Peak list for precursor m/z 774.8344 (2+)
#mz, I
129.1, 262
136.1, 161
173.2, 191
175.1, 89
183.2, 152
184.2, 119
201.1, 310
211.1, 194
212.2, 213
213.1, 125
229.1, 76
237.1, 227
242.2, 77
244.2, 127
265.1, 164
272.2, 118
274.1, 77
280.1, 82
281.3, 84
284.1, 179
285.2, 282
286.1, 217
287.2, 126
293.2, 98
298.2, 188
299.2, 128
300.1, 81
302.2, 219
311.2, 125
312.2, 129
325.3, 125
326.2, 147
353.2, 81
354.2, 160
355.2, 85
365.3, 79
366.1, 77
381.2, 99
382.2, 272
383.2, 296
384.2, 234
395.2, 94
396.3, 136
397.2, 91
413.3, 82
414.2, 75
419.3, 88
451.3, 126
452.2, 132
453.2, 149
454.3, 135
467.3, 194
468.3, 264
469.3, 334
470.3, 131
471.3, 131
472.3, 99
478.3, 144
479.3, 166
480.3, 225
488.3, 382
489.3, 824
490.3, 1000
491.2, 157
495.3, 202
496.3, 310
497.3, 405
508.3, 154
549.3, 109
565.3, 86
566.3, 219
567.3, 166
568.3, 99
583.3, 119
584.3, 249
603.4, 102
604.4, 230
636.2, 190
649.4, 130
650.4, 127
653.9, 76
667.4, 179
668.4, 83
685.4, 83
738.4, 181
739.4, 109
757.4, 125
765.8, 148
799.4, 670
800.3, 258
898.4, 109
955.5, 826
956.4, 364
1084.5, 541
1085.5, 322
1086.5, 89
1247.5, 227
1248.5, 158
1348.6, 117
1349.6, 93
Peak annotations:
- 136.1: imm(Y)
- 173.2: a2
- 175.1: y1
- 183.2: b2-H2O
- 201.1: b2
- 229.1: y2-NH3
- 274.1: a3
- 284.1: b3-H2O
- 302.2: b3
- 469.3: y8-H2O^2+
- 478.3: y8^2+
- 489.3: y4-H2O
- 566.3: a5
- 636.2: y5
- 765.8: p-H2O^2+
- 799.4: y6
- 800.3: y6 iso1
- 898.4: y7
- 955.5: y8
- 956.4: y8 iso1
- 1084.5: y9
- 1085.5: y9 iso1
- 1247.5: y10
- 1248.5: y10 iso1
- 1348.6: y11
- 1349.6: y11 iso1
Best candidate: AETYEGVYQ[+0.9840]C[+57.0215]TAR (confidence 90%)
Formula: C65H97N17O25S; Calculated monoisotopic mass: 1547.6562 Da; Cleavages seen: 8 of 12; From protein: Neuronal cell adhesion molecule (NRCAM, Q92823); Residues whose order the peaks leave open: A1-E2, Q9-A12

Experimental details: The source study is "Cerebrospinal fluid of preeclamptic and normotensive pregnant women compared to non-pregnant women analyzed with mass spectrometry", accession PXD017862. The analysed material came from Homo sapiens. Recorded for this sample: material: cerebrospinal fluid; clinical group: non-pregnant. The peptides result from digestion with trypsin. Tandem mass spectra were obtained on Orbitrap Fusion Lumos by means of HCD fragmentation. Fragment masses are of low resolution, good to about 0.5 m/z.